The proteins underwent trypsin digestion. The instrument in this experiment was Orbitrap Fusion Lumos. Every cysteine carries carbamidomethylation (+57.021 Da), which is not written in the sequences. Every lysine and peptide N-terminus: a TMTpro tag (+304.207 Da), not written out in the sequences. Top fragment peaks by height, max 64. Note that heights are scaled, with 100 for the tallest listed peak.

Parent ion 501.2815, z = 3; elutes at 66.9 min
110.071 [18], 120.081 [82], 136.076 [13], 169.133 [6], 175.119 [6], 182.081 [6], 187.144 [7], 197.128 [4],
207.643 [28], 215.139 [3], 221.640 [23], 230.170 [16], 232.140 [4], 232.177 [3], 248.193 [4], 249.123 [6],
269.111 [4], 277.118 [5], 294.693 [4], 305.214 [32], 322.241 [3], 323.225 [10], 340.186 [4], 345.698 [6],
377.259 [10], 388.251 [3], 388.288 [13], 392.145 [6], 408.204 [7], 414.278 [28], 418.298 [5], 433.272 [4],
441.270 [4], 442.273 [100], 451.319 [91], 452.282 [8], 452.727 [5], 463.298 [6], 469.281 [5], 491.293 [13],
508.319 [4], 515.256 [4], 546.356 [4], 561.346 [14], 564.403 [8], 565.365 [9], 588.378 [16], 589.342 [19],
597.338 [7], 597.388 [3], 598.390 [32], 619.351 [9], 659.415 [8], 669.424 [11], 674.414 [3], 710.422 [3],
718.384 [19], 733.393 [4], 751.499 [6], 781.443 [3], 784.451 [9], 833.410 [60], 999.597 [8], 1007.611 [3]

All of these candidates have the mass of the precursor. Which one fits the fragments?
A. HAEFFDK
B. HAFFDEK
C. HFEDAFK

Selected: C, HFEDAFK.

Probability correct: 0.99
Assigned peaks:
ion	m/z
immonium H	110.07
immonium F	120.08
b1²⁺	221.64
int FE-CO	249.12
int FE	277.12
cleaved tag	305.21
int FED	392.15
b4-H2O²⁺	408.20
a1	414.28
b1	442.27
y1	451.32
b5²⁺	452.73
a2	561.35
b2	589.34
y2	598.39
y3	669.42
b3	718.38
y4	784.45
b4	833.41